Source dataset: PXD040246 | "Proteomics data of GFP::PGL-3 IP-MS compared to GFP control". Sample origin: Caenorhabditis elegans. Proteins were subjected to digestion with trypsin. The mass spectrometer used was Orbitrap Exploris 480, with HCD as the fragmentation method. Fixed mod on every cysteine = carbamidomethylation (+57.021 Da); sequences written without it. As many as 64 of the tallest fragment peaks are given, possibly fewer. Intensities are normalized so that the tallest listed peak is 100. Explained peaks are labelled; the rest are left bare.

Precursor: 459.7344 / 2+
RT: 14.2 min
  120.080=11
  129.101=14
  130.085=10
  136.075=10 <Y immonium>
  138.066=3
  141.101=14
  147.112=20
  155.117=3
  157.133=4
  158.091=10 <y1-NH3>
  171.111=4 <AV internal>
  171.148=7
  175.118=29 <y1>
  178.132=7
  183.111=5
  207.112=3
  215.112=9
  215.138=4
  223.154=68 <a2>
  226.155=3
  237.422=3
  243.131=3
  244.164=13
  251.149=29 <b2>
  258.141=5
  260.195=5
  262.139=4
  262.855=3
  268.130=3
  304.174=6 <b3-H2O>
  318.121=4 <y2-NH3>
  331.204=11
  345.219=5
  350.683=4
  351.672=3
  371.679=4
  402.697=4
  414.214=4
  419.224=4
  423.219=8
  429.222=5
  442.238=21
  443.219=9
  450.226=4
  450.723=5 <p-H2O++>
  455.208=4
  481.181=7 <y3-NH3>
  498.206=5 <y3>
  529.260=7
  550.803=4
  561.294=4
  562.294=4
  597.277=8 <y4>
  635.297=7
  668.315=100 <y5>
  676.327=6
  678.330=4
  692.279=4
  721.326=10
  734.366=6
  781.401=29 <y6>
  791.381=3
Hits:
1. HIAVYCR - secure
Elemental formula: C40H63N13O10S
Mass error: +0.1 ppm
Matched intensity: 51%
Backbone bonds with an ion: 5 of 6
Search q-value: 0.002
Species: Caenorhabditis elegans
Measured neutral mass: 917.454 Da